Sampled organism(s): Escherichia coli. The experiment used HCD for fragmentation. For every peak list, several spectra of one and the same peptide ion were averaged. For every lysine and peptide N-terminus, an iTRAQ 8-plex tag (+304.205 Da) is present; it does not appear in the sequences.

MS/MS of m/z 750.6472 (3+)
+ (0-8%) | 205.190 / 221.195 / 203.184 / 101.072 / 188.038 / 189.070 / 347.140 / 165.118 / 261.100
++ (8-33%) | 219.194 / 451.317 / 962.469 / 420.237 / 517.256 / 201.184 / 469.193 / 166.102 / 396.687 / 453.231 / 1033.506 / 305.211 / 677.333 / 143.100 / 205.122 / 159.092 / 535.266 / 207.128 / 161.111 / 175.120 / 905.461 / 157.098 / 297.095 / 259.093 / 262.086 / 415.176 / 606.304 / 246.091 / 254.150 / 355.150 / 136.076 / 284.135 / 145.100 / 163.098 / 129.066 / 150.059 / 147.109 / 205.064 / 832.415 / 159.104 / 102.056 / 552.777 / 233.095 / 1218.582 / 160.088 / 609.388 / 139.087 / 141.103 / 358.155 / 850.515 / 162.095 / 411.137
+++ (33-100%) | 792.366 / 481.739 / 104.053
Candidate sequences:
1. N(deam)DAADLGAAGGMGGMGGMGGM(ox)M [medium]
2. N(deam)DAADLGAAGGMGGMGGMGGMM(ox) [very low]
Protein: Chaperonin GroEL (groEL, P0A6F5)
Residues: 527-548
Annotated peaks (best match):
104.053: immonium M
150.059: y1
233.095: y2-CH4SO
246.091: internal GGM
262.086: internal GGM(ox)
297.095: y2
305.211: intact tag
347.140: y4-CH4SO
411.137: y4
420.237: b1
517.256: b2-H2O
535.266: b2
606.304: b3
677.333: b4
792.366: b5
905.461: b6
962.469: b7
1033.506: b8
1218.582: b11